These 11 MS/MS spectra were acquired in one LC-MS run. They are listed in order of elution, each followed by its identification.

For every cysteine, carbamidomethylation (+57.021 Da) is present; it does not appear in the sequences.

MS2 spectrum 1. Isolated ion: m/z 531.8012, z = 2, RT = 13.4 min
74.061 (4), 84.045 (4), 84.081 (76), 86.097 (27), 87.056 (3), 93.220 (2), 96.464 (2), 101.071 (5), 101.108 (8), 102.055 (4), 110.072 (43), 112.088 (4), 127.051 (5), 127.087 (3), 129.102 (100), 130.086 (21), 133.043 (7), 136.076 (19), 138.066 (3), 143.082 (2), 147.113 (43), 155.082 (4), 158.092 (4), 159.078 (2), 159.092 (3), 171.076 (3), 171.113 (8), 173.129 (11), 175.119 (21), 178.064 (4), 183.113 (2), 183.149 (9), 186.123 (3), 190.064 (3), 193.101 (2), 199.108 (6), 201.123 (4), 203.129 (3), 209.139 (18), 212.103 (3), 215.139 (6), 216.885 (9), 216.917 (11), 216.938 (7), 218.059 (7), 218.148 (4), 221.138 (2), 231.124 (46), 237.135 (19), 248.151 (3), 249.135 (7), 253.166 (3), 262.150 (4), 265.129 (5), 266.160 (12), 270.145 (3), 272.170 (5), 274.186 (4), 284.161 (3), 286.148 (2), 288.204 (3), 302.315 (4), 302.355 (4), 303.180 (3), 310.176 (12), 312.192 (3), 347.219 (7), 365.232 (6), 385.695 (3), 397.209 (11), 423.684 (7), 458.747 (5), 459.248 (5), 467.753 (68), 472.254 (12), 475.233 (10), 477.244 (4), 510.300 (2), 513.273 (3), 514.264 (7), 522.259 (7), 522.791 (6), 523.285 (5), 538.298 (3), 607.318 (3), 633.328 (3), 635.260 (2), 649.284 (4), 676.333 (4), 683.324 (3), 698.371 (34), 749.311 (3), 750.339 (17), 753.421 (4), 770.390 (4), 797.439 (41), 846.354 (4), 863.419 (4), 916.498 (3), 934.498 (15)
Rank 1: KHVSTLSYK (prob. 99%)
Chemical formula: C48H79N13O14
What each peak is:
mz,ion
129.102,y1-H2O
84.081,Imm-K-NH3
467.753,y8++
110.072,Imm-H
147.113,y1
797.439,y7
698.371,y6
86.097,Imm-L/I
130.086,y1-NH3
136.076,Imm-Y
237.135,int(HV)
209.139,int(HV-CO)
934.498,y8
310.176,y2
266.160,b2
397.209,y3
173.129,int(LS-CO)
101.108,a1
347.219,b3-H2O
249.135,b2-NH3
365.232,b3
522.791,parent-H2O++
215.139,int(TL)
459.248,y8-NH3++
523.285,parent-NH3++
458.747,b8++
201.123,int(LS)
753.421,b7
74.061,Imm-T
248.151,b2-H2O
916.498,b8
183.113,int(LS-H2O)
510.300,y4

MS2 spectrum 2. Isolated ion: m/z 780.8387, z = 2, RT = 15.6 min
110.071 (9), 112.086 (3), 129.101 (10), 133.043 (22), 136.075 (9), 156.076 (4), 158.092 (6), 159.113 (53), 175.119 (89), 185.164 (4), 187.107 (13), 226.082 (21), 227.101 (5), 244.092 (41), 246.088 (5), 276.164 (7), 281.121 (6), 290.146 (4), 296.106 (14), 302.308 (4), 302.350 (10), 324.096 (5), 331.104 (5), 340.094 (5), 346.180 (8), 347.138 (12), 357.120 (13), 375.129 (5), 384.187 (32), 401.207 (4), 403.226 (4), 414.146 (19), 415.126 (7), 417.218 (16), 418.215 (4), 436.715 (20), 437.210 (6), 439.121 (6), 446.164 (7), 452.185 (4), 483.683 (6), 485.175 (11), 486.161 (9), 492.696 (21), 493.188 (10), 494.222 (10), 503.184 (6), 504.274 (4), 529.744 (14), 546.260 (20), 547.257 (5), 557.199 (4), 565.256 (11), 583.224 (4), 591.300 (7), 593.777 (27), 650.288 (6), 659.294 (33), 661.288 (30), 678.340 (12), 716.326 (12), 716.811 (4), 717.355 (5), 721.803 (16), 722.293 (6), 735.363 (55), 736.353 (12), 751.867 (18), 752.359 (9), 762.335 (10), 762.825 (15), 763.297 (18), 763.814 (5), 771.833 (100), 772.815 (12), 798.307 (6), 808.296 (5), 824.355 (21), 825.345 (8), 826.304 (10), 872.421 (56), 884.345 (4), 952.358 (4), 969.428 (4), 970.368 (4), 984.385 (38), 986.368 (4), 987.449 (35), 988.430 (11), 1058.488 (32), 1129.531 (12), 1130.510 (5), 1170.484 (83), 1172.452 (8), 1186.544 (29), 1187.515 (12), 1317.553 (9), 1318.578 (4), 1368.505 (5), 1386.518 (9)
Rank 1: ENMGAADHGSSTLDR (prob. 99%)
Chemical formula: C60H97N21O26S
What each peak is:
mz,ion
771.833,parent-H2O++
175.119,y1
872.421,y8
735.363,y7
244.092,b2
987.449,y9
659.294,y13++
1058.488,y10
1186.544,y12
593.777,y12++
226.082,b2-H2O
436.715,y8++
414.146,b4-H2O
529.744,y10++
357.120,b3-H2O
678.340,y6
347.138,a3
1129.531,y11
716.326,y14++
485.175,b5-H2O
565.256,y11++
826.304,b8
494.222,y9++
110.071,Imm-H
486.161,b5-NH3
415.126,b4-NH3
591.300,y5
158.092,y1-NH3
503.184,b5
650.288,y13-H2O++
717.355,y7-H2O
375.129,b3
808.296,b8-H2O
246.088,int(NM)
952.358,b10-H2O
403.226,y3
969.428,y9-H2O
290.146,y2
504.274,y4
970.368,b10
557.199,b6-NH3
112.086,Imm-R-NH3

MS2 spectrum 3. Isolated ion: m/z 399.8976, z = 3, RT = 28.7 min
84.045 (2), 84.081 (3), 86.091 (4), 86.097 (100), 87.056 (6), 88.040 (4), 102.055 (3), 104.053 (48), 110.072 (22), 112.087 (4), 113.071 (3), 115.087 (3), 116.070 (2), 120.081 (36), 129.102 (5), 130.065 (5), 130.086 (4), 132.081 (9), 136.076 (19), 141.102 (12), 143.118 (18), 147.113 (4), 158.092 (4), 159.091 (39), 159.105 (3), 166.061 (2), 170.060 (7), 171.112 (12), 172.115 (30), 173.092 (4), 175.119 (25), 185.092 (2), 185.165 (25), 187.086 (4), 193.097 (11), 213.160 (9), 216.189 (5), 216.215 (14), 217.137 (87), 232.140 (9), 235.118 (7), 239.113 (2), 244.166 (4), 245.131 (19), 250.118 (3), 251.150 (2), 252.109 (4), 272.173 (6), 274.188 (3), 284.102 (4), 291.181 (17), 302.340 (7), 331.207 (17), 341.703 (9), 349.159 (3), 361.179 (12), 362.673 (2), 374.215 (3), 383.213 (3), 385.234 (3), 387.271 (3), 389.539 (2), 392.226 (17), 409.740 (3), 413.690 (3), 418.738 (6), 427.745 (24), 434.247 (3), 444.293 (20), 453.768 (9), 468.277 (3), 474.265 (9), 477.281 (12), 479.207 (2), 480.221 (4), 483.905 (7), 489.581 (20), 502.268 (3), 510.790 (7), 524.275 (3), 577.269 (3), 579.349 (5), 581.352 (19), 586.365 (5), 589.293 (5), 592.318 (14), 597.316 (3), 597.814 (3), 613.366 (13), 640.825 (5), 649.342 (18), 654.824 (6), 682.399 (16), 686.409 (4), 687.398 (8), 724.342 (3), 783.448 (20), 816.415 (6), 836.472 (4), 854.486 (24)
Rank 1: MLVATTHLGVR (prob. 99%)
Chemical formula: C52H92N16O14S
What each peak is:
mz,ion
86.097,Imm-L/I
217.137,a2
104.053,Imm-M
175.119,y1
185.165,int(LV-CO)
427.745,y8++
854.486,y8
110.072,Imm-H
783.448,y7
444.293,y4
245.131,b2
581.352,y5
143.118,int(VA-CO)
392.226,y7++
331.207,y3
291.181,y5++
682.399,y6
477.281,y9++
171.112,int(VA)
341.703,y6++
213.160,int(LV)
418.738,y8-H2O++
173.092,int(AT)
158.092,y1-NH3
112.087,Imm-R-NH3
836.472,y8-H2O
274.188,y2
468.277,y9-H2O++
434.247,b8++
251.150,int(HL)
239.113,int(TH)

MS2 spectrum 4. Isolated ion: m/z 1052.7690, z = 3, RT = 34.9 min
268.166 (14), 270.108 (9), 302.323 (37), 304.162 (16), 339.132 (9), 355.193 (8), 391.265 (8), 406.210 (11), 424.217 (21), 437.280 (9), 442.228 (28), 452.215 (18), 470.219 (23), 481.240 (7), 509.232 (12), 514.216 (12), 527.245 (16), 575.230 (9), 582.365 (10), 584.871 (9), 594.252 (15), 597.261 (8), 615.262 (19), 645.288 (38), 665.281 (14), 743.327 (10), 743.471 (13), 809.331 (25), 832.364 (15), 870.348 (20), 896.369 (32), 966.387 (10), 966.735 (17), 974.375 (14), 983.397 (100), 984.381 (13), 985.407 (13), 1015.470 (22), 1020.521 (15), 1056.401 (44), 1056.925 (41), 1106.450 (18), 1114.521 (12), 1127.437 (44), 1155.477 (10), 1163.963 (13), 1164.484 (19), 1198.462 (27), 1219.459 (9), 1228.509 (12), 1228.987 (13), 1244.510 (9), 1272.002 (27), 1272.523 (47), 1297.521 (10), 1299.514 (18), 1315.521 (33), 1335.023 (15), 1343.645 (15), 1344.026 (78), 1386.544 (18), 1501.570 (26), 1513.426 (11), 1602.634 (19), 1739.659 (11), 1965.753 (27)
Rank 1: SDGPLGSSEDVFPEHTDSTAACSGSACCVR (prob. 99%)
Chemical formula: C125H194N38O52S3
What each peak is:
mz,ion
983.397,y18++
1344.026,y25++
1056.401,y9
1127.437,y10
1056.925,y19++
1315.521,y24++
896.369,y8
442.228,a5
1965.753,y18
1272.002,y23++
1198.462,y11
1501.570,y14
809.331,y7
470.219,b5
870.348,y16++
1602.634,y15
1106.450,y20++
1386.544,y13
452.215,b5-H2O
1299.514,y12
527.245,b6
1335.023,y25-H2O++
594.252,y4
665.281,y5
974.375,y18-H2O++
985.407,y28+++
1163.963,y21++
509.232,b6-H2O
1228.509,y22++
1739.659,y16
1155.477,y21-NH3++
270.108,int(DGP)
339.132,b4-H2O
355.193,int(PLGS)

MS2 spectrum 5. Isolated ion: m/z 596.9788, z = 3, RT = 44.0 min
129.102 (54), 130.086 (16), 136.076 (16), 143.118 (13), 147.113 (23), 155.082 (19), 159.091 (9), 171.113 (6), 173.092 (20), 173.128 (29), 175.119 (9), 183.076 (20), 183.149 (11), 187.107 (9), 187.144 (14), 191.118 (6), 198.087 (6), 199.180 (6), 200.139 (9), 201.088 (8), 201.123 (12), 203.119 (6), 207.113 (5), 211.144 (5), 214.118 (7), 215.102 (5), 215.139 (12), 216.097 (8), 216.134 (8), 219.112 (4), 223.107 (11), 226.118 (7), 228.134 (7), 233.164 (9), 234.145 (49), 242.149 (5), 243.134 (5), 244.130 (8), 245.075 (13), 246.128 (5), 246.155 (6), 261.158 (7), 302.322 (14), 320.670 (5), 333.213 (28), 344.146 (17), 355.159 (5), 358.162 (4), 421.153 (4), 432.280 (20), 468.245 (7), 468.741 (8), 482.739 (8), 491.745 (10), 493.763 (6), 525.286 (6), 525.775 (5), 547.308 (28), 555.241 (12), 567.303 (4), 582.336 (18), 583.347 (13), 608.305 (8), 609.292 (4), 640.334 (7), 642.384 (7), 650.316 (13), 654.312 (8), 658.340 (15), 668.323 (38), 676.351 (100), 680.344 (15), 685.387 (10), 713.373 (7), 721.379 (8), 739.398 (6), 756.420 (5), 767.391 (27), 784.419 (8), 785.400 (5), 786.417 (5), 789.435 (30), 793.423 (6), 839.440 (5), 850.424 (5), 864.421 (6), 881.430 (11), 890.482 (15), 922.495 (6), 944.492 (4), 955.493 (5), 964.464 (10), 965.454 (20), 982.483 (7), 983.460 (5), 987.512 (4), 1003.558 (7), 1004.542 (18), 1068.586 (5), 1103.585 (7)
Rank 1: EAEDKIVNTLEDVVSK (prob. 99%)
Chemical formula: C76H129N19O30
What each peak is:
mz,ion
676.351,y6
129.102,y1-H2O
234.145,y2
668.323,b6-H2O
789.435,y7
333.213,y3
547.308,y5
767.391,b7-H2O
147.113,y1
173.092,a2
432.280,y4
183.076,b2-H2O
344.146,int(EDV)
130.086,y1-NH3
890.482,y8
658.340,y6-H2O
187.144,int(TL-CO)
245.075,int(ED)
555.241,b5-H2O
215.139,int(TL)
881.430,b8-H2O
491.745,b9-H2O++
187.107,int(VS)
216.134,y2-H2O
216.097,int(NT)
244.130,int(DK)
201.088,b2
214.118,int(VN)
1103.585,y10
982.483,b9-H2O
493.763,y9-H2O++
198.087,int(NT-H2O)
215.102,int(DV)
786.417,y14-NH3++
243.134,int(LE)
785.400,b7
983.460,b9-NH3
358.162,int(LED)

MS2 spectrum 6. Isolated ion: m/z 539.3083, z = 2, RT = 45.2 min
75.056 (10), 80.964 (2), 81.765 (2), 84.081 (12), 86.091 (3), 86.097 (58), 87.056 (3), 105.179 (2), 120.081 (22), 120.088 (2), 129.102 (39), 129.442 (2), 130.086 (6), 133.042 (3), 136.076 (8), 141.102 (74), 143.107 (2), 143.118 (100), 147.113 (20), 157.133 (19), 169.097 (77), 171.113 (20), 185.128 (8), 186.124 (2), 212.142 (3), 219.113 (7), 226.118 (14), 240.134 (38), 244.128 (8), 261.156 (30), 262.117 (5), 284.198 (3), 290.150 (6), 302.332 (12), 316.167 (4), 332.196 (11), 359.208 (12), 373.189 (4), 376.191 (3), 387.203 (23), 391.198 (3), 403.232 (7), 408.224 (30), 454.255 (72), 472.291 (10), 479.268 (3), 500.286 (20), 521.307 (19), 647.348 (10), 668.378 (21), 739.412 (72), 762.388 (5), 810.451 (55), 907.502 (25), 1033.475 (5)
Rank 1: GIPAAFLFNK (prob. 99%)
Chemical formula: C53H80N12O12
What each peak is:
mz,ion
143.118,a2
169.097,int(PA)
141.102,int(PA-CO)
739.412,y6
454.255,y8++
86.097,Imm-L/I
810.451,y7
129.102,y1-H2O
240.134,int(PAA)
408.224,y3
261.156,y2
907.502,y8
387.203,int(PAAF)
120.081,Imm-F
668.378,y5
500.286,int(PAAFL)
147.113,y1
171.113,b2
521.307,y4
84.081,Imm-K-NH3
332.196,int(AFL)
244.128,y2-NH3
403.232,int(AAFL)
219.113,int(AF)
130.086,y1-NH3
290.150,int(AAF)
262.117,int(FN)
87.056,Imm-N
391.198,y3-NH3
479.268,int(AFLF)

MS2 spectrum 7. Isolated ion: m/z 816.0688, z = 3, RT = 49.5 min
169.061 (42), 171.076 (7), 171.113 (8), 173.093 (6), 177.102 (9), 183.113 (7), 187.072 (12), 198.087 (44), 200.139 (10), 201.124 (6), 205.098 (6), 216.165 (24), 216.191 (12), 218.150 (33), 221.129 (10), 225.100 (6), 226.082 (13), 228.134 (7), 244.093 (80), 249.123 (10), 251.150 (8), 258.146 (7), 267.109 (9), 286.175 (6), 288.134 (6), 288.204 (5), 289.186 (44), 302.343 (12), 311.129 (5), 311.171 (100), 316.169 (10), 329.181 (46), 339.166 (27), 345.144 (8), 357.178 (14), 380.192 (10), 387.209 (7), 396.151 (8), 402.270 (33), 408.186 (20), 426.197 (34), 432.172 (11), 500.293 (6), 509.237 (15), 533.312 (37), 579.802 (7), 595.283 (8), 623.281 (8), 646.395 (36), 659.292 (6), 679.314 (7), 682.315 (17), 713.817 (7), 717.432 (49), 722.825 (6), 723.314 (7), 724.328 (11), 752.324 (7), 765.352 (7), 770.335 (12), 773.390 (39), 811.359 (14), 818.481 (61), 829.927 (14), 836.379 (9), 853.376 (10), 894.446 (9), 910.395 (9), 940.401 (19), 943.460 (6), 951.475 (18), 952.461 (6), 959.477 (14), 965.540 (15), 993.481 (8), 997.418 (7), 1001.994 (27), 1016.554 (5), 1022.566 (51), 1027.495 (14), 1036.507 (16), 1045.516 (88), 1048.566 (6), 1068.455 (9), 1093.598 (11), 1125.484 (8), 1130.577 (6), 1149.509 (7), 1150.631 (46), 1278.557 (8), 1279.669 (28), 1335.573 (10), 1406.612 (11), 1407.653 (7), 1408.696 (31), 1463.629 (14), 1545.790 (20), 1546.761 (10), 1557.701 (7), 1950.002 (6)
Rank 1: EGGLSTNELHEEGAGFTALMLAAK (prob. 99%)
Chemical formula: C105H168N28O37S
What each peak is:
mz,ion
1045.516,y20++
244.093,b3
818.481,y8
1022.566,y10
717.432,y7
1150.631,y12
329.181,a4
289.186,y3
169.061,b2-H2O
773.390,y15++
533.312,y5
646.395,y6
426.197,b5-H2O
402.270,y4
218.150,y2
1408.696,y14
1279.669,y13
1001.994,y19++
339.166,b4-H2O
1545.790,y15
951.475,y18++
1036.507,y20-H2O++
965.540,y9
509.237,int(ELHE)
1463.629,b15-H2O
829.927,y16++
357.178,b4
226.082,b3-H2O
770.335,b8-H2O
187.072,b2
432.172,int(STNE)
1093.598,y11
1406.612,b14-H2O
1335.573,b13-H2O
380.192,int(ELH)
249.123,int(FT)
200.139,y2-H2O
316.169,int(ALM)
221.129,int(FT-CO)
894.446,y17++
267.109,int(HE)
177.102,int(GF-CO)
1278.557,b12-H2O
993.481,y19-NH3++
251.150,int(LH)
171.113,int(GL)
396.151,int(HEE)
1149.509,b11-H2O
258.146,int(GLS)
228.134,int(GGL)
173.093,int(TA)
201.124,y2-NH3
205.098,int(GF)
659.292,b7
286.175,int(TAL)
1130.577,y22++

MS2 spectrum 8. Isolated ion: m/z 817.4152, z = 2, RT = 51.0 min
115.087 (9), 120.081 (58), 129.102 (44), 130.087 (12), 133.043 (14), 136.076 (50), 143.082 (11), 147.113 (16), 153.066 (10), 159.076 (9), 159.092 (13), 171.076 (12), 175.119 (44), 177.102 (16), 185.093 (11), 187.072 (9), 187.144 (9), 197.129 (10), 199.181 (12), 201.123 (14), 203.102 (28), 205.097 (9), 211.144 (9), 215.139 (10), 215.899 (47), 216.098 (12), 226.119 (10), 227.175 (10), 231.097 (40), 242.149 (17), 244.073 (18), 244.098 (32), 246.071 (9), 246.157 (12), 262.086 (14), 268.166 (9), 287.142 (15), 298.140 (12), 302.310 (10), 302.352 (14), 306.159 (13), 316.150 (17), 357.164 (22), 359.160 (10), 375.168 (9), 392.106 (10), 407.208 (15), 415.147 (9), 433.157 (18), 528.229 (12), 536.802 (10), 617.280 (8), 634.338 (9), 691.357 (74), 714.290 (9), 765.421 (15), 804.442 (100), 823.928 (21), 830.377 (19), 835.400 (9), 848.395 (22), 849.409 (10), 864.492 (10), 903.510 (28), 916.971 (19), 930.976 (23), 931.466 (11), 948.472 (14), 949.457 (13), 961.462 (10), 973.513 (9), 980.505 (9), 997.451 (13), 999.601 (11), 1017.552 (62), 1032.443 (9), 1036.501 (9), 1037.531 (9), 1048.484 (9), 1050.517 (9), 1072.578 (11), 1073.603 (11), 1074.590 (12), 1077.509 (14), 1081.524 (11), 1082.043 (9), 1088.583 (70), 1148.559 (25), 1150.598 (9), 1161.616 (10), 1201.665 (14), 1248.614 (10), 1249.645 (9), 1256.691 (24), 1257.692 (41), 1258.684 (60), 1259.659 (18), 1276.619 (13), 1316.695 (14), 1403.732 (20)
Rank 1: TESDLANVLGNLTMR (prob. 99%)
Chemical formula: C67H116N20O25S
What each peak is:
mz,ion
804.442,y7
691.357,y6
1088.583,y10
1017.552,y9
175.119,y1
231.097,b2
203.102,a2
903.510,y8
1403.732,y13
830.377,b8
433.157,b4
316.150,int(SDL)
407.208,y3
1316.695,y12
1201.665,y11
306.159,y2
298.140,int(SDL-H2O)
528.229,b5-H2O
714.290,b7-NH3
415.147,b4-H2O
634.338,y5
617.280,b6

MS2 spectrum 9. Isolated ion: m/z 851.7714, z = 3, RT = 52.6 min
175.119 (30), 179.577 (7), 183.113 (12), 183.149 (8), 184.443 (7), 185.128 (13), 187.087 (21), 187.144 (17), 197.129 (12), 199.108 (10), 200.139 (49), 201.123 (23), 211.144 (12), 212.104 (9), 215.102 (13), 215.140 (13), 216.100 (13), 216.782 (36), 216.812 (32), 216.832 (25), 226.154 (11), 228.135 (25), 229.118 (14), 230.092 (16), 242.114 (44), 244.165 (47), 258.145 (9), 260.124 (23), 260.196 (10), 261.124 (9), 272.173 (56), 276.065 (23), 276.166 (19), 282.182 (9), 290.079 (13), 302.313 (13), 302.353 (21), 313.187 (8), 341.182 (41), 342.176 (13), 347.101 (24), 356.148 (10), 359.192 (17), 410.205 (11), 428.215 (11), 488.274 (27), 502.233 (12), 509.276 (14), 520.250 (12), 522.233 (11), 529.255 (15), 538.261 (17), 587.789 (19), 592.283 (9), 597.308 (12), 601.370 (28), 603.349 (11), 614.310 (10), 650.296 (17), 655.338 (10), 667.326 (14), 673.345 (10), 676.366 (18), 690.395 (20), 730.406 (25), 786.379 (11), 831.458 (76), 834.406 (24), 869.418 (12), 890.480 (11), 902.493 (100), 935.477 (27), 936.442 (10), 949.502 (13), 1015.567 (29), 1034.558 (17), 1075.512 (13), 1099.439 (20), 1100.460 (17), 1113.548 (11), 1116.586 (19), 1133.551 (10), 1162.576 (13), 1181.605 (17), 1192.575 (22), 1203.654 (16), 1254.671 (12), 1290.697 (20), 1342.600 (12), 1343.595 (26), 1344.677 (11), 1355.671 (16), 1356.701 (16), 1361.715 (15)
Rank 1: SATVQSVMTTSVASSTLATEINNLK (prob. 99%)
Chemical formula: C106H185N29O41S
What each peak is:
mz,ion
902.493,y8
831.458,y7
242.114,b3-H2O
341.182,b4-H2O
1015.567,y9
601.370,y5
488.274,y4
730.406,y6
260.124,b3
1192.575,b12
1290.697,y12
359.192,b4
1203.654,y11
1361.715,y13
1075.512,b11-H2O
342.176,int(INN)
1344.677,y13-NH3
786.379,b8-H2O
260.196,y2
655.338,b7-H2O
673.345,b7
258.145,int(SVA)

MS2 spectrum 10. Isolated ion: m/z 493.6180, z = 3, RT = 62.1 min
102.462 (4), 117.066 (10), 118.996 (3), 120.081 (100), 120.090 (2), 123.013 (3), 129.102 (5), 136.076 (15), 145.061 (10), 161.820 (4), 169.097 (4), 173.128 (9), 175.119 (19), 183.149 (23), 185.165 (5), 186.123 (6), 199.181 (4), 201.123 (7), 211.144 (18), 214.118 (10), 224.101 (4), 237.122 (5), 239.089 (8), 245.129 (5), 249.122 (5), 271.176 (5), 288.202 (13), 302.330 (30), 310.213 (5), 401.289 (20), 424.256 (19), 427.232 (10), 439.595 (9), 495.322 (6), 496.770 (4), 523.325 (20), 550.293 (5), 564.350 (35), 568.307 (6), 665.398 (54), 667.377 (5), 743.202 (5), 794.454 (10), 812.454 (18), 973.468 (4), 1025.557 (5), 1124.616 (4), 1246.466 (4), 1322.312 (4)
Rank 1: GSPLVNVFTYIIR (prob. 99%)
Chemical formula: C70H111N17O18
What each peak is:
mz,ion
120.081,Imm-F
665.398,y5
564.350,y4
183.149,int(PL-CO)
523.325,int(PLVNV)
401.289,y3
424.256,int(PLVN)
175.119,y1
211.144,int(PL)
136.076,Imm-Y
288.202,y2
117.066,a2
145.061,b2
214.118,a3
794.454,y6-H2O
568.307,b6
249.122,int(FT)
271.176,y2-NH3
667.377,b7
550.293,b6-H2O
310.213,int(PLV)
224.101,b3-H2O

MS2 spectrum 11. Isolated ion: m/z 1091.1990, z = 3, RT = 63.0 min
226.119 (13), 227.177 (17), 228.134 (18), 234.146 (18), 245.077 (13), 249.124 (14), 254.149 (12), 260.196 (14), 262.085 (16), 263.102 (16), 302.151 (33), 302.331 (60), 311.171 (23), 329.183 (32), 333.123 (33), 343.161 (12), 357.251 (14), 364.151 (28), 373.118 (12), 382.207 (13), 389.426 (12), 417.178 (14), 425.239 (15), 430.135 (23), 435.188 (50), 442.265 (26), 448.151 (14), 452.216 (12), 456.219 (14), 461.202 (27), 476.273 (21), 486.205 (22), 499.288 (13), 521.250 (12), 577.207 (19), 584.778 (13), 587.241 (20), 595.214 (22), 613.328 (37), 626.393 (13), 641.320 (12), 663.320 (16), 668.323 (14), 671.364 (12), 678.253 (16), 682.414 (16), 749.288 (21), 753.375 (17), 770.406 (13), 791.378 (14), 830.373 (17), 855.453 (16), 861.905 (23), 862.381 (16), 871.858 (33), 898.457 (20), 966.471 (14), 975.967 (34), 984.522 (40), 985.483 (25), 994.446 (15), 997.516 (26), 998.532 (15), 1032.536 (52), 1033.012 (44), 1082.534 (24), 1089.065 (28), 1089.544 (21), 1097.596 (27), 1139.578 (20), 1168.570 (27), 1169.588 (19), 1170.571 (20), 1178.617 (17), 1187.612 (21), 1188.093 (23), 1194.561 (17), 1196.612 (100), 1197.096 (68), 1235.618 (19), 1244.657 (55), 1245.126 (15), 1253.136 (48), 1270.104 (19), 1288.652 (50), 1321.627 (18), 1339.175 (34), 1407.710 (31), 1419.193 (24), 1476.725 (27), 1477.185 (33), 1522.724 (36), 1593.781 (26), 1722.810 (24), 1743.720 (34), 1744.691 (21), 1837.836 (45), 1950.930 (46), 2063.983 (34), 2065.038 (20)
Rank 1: ATFDCTAINTIIIDEADYFIENKHEISK (prob. 99%)
Chemical formula: C145H223N35O49S
What each peak is:
mz,ion
1196.612,y20++
1244.657,y10
1032.536,y17++
1288.652,y22++
435.188,b4
1253.136,y21++
1950.930,y16
1837.836,y15
984.522,y8
613.328,y5
1522.724,y12
2063.983,y17
1339.175,y23++
975.967,y16++
302.151,b3-H2O
1407.710,y11
1089.065,y18++
364.151,int(TFD)
1476.725,y25++
1097.596,y9
442.265,int(INTI)
1593.781,y13
1419.193,y24++
1722.810,y14
861.905,y14++
1188.093,y20-NH3++
595.214,b5
749.288,b7-H2O
1187.612,y20-H2O++
476.273,y4
1139.578,y19++
577.207,b5-H2O
234.146,y2
1321.627,b12
228.134,int(IN)
753.375,y12-NH3++
678.253,b6-H2O
855.453,y7
262.085,int(CT)
263.102,int(FD)
862.381,b8-H2O
994.446,b9
417.178,b4-H2O
245.077,int(DE)

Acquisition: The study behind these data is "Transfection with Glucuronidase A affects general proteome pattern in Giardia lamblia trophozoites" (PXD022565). Organism of origin: Giardia duodenalis assemblage B. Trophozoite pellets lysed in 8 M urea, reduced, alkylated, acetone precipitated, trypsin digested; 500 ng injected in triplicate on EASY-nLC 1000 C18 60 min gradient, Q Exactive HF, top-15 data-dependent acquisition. Experimental condition: strain: WBC6; material: trophozoites; genotype: wild type (untransfected); medium: modified TYI-S-33. The protease used was trypsin. Tandem mass spectra were obtained on Q Exactive HF by means of HCD fragmentation.